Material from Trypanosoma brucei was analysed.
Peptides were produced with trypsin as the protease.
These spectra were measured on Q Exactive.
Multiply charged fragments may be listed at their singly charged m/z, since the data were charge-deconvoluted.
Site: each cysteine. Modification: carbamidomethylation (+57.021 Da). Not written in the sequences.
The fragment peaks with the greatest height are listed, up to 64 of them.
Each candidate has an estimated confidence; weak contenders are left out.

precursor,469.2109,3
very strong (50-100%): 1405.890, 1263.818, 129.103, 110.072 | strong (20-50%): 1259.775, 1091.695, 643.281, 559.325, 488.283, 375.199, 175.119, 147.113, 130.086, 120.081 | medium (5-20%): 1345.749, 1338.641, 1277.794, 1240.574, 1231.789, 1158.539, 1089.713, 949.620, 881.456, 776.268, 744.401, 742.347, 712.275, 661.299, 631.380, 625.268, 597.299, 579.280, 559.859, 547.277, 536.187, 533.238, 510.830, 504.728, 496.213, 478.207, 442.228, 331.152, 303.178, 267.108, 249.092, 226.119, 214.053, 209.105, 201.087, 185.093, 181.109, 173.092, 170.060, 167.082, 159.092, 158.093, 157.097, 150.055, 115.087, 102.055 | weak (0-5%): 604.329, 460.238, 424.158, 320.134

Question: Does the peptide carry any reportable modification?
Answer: Affirmative: oxidation on M2 and oxidation on M3.

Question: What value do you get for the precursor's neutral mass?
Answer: 1404.611 Da; that is (m/z − 1.00728) times 3.

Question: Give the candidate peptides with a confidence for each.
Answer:
#1 TM(+15.99)M(+15.99)EHNAALAER	almost certain

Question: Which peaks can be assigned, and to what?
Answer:
* 102.055 = imm E
* 110.072 = imm H
* 158.093 = y1-NH3
* 175.119 = y1
* 185.093 = b2-CH4SO
* 249.092 = b2
* 375.199 = y3
* 424.158 = b7++
* 488.283 = y4
* 547.277 = y10-CH4SO++
* 559.325 = y5
* 579.280 = y10++
* 712.275 = b6-CH4SO
* 744.401 = y7
* 776.268 = b6
* 881.456 = y8
* 1240.574 = y11-CH4SO

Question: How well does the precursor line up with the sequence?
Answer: Against the calculated m/z of 469.2115, the error is -1.2 ppm.